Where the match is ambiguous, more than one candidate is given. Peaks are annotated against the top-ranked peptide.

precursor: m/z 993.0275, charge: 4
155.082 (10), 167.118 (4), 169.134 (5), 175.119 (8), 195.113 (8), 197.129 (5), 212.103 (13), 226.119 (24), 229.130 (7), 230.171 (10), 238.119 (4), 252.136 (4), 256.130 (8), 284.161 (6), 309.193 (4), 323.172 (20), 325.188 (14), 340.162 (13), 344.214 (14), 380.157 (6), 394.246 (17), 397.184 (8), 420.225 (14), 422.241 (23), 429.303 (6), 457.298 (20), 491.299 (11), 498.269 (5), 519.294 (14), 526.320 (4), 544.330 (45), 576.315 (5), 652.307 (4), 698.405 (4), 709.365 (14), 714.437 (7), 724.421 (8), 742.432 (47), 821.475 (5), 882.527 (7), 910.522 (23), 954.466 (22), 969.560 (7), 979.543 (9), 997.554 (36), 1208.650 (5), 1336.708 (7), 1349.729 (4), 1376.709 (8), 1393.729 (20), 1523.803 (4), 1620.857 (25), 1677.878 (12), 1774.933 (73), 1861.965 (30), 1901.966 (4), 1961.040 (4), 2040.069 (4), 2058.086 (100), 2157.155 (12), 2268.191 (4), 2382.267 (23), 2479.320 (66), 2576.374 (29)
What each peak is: y1 +R = 175.119; y4 +PPE = 498.269; y7 +PGG = 709.365; y10 +SSA = 954.466; y13 +PK(tmt)D = 1523.803; y14 +P = 1620.857; y15 +G = 1677.878; y16 +P = 1774.933; y17 +S = 1861.965; y18 +V = 1961.040; y19 +P = 2058.086; y20 +V = 2157.155; y22 +PQ = 2382.267; y23 +P = 2479.320; y24 +P = 2576.374; b1 +(tmt)-N = 344.214; b2 +L = 457.298; b3 +S = 544.330; b5 +PT = 742.432; b7 +PA = 910.522; b8 +S = 997.554; b10 +PN = 1208.650; b11 +Q = 1336.708; b12 +G = 1393.729; y19-H2O = 2040.069; y21-NH3 = 2268.191; b3-H2O = 526.320; b5-H2O = 724.421; b6-H2O = 821.475; b8-H2O = 979.543; b12-NH3 = 1376.709; a2 = 429.303; a5 = 714.437; a7 = 882.527; a8 = 969.560; internal-GP = 155.082; internal-PP-CO = 167.118; internal-VP-CO = 169.134; internal-PP = 195.113; internal-VP = 197.129; internal-PN = 212.103; internal-PQ = 226.119; internal-PAS-H2O = 238.119; internal-GPP = 252.136; internal-PAS = 256.130; internal-PVS = 284.161; internal-PPQ = 323.172; internal-PQV = 325.188; internal-PNQ = 340.162; internal-PNQG = 397.184; internal-PPPQ = 420.225; internal-PPQV = 422.241; internal-PPPQV = 519.294; whole tag = 230.171
Best hit: (tmt)-NLSPTPASPNQGPPPQVPVSPGPPK(tmt)DSSAPGGPPER
Probability correct: 99%
Mods: a TMT 6/10/11-plex tag on the N-terminus and a TMT 6/10/11-plex tag on K25
Chemical formula: C169[13C]8H280N46[15N]2O55
Calculated monoisotopic mass: 3968.0798 Da
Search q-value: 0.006
Protein: Endoplasmic reticulum junction formation protein lunapark (LNPK, Q9C0E8)
Protein's organism: Homo sapiens
Order taken from the database: P4-T5, P6-A7, P9-N10, P15-Q16, P24-D26, S27-A29, P30-G32, P33-E35

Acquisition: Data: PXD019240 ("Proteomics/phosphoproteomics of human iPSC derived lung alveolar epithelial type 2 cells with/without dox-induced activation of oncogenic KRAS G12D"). The sample is from Homo sapiens. Protein cleavage by trypsin. The instrument was Q Exactive HF-X. Where isotope peaks gave a fragment's charge, it was converted to its singly charged m/z.